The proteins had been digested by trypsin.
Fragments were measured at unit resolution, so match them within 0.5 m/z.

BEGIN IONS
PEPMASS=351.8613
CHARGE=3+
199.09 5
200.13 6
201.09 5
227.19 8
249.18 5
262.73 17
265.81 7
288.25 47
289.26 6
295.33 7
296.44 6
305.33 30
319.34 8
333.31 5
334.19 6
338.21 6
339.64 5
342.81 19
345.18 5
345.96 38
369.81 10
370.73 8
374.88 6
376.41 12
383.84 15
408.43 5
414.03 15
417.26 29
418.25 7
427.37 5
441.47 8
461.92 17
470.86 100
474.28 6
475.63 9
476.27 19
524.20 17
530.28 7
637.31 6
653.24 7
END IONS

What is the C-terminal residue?
Arginine, symbol R.

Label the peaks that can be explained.
y2 = 288.25; y3 = 417.26; y4 = 530.28; y4 2+ = 265.81; y7 2+ = 427.37; y8 2+ = 470.86; b3 = 338.21; b5 = 524.20; b5 2+ = 262.73; b6 = 637.31; b6 2+ = 319.34; b7 2+ = 383.84; y8-H2O 2+ = 461.92; prec-H2O 3+ = 345.96; y3 isotope = 418.25

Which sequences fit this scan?
LSHADLEIR
Match probability: 0.99
Close rivals: none close

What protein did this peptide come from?
Major vault protein (CGI_10024475, K1QQR1), residues 85 to 93.

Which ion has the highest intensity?
m/z 470.86: y8 2+, the last 8 residues (SHADLEIR), charge 2+.